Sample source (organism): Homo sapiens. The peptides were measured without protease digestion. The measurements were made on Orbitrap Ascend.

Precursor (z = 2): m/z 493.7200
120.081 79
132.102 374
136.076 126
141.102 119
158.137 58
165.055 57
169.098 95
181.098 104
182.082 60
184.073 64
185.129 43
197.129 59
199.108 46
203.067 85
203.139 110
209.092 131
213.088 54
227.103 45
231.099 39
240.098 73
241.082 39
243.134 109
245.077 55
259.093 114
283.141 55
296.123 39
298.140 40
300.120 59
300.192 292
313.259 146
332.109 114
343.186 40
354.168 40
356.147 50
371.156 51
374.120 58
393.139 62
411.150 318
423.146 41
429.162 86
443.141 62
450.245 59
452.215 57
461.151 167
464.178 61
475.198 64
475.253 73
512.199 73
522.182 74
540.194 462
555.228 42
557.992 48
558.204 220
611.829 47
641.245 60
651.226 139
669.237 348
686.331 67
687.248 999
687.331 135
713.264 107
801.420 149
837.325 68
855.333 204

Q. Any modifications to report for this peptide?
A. None.

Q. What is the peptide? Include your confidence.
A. EPSDEEPAL (0.99)

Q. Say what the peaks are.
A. 132.102 -> y(1), 141.102 -> internal PA-CO, 169.098 -> internal PA, 185.129 -> y(2)-H2O, 199.108 -> a(2), 203.067 -> internal SD, 203.139 -> y(2), 209.092 -> b(2)-H2O, 227.103 -> b(2), 231.099 -> internal EE-CO, 241.082 -> internal EE-H2O, 245.077 -> internal DE, 259.093 -> internal EE, 296.123 -> b(3)-H2O, 298.140 -> internal EPA, 300.120 -> internal PSD, 300.192 -> y(3), 332.109 -> internal SDE, 356.147 -> internal EEP, 374.120 -> internal DEE, 411.150 -> b(4)-H2O, 429.162 -> b(4), 461.151 -> internal SDEE, 540.194 -> b(5)-H2O, 558.204 -> b(5), 669.237 -> b(6)-H2O, 687.248 -> b(6), 837.325 -> b(8)-H2O, 855.333 -> b(8)

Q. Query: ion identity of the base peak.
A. m/z 687.248 is labelled b(6), which refers to the first 6 residues (EPSDEE), charge 1+.

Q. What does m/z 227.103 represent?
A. It is b(2) at m/z 227.103: the first 2 residues (EP), charge 1+.